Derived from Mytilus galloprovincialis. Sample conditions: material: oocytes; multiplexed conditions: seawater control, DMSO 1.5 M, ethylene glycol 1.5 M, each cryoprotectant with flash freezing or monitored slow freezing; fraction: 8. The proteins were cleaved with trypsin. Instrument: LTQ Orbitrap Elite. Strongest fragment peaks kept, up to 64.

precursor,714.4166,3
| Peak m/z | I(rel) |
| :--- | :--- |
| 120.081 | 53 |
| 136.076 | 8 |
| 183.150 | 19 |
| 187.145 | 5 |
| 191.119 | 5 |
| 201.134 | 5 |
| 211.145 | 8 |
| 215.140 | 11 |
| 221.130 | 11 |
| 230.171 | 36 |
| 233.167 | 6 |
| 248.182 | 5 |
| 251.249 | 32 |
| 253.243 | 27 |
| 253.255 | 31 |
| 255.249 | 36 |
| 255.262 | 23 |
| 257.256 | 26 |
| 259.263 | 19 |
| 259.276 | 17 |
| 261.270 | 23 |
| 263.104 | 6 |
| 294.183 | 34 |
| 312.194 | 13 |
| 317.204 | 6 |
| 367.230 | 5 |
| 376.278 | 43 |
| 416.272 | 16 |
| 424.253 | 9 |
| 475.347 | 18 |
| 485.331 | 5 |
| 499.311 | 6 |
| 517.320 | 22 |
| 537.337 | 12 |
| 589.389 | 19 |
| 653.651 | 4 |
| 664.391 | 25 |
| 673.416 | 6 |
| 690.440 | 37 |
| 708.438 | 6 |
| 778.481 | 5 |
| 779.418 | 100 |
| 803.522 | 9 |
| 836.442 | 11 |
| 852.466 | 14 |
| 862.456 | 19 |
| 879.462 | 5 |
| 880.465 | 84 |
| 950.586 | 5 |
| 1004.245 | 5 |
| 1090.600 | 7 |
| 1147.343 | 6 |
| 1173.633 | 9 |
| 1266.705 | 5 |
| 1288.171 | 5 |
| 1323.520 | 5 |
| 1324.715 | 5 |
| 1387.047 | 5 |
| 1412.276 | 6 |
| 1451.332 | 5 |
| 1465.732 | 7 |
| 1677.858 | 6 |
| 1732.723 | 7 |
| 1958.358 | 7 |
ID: (+229.16)-SVTFDTPLTFLTNVK(+229.16)
P(correct): 99%
Could also be: -
Modifications: a TMT 6/10/11-plex tag on the N-terminus and a TMT 6/10/11-plex tag on K15
Monoisotopic mass: 2140.2186 Da
Precursor mass error: +4.4 ppm
Intensity explained: 61%
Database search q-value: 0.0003
Protein match: Nuclear pore complex protein Nup210 (MGAL_10B008439, A0A8B6F7I0)
Position in protein: 1528-1542
Neutral mass: 2140.228 Da
Residues whose order the peaks leave open: P7-L8
Identified fragments: 120.081 imm(F), 183.150 internal-PL-CO, 187.145 internal-LT-CO, 211.145 internal-PL, 215.140 internal-LT, 230.171 intact tag, 263.104 internal-FD, 294.183 internal-TPL-H2O, 312.194 internal-TPL, 317.204 b1, 376.278 y1, 416.272 b2, 475.347 y2, 499.311 b3-H2O, 517.320 b3, 589.389 y3, 664.391 b4, 673.416 y4-NH3, 690.440 y4, 779.418 b5, 803.522 y5, 852.466 a6, 862.456 b6-H2O, 880.465 b6, 950.586 y6, 1090.600 b8, 1173.633 b9-H2O